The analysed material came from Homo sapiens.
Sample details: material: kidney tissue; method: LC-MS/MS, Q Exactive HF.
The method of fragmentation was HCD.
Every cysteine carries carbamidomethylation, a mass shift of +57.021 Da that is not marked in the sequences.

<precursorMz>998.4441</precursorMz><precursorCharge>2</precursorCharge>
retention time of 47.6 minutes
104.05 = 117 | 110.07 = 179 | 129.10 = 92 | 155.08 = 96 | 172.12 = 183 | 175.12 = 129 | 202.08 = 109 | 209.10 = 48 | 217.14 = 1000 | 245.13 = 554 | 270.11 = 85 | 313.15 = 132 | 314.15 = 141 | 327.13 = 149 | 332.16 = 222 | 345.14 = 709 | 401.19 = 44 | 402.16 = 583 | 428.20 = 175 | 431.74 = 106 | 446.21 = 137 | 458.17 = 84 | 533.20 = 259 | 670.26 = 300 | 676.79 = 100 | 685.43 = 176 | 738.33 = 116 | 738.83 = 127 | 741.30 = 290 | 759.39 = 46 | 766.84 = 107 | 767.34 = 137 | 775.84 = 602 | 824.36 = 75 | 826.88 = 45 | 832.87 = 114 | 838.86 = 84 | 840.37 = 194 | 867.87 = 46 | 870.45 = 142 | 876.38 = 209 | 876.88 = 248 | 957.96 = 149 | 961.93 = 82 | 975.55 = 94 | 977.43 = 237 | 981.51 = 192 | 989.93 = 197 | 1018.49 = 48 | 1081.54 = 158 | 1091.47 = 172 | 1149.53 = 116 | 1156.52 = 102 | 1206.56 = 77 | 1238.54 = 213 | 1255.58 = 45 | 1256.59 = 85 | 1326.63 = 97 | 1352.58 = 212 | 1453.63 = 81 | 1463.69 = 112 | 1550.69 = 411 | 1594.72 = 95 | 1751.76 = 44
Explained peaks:
217.14	a2
345.14	y4
775.84	y15(2+)
402.16	y5
245.13	b2
1550.69	y15
670.26	y7
741.30	y8
533.20	y6
876.88	y17(2+) isotope
977.43	y10
332.16	b3
1238.54	y12
1352.58	y13
876.38	y17(2+)
989.93	prec-NH3(2+)
840.37	y9
110.07	imm. H
428.20	b4-H2O
1091.47	y11
327.13	y4-H2O
314.15	b3-H2O
446.21	b4
767.34	y15-NH3(2+)
313.15	int(NPT)
104.05	imm. M
832.87	y16(2+)
1463.69	b13
202.08	int(SN)
766.84	y15-H2O(2+)
1156.52	b10
676.79	y13(2+)
1326.63	b12
155.08	int(GP)
1594.72	b14
270.11	int(PGD)
1453.63	y14
824.36	y16-NH3(2+)
209.10	int(AH)
867.87	y17-NH3(2+)
1255.58	b11
1751.76	y17
Peptide call: MISNPTNFNHVAHMGPGDG (firm, 99%)
Formula: C84H126N26O27S2
Calculated monoisotopic mass: 1994.8727 Da
Precursor mass error: +0.5 ppm
Share of listed intensity explained: 79%
Protein match: Serine/threonine-protein kinase MRCK beta (CDC42BPB, Q9Y5S2)
Species: Homo sapiens
Precursor neutral mass: 1994.874 Da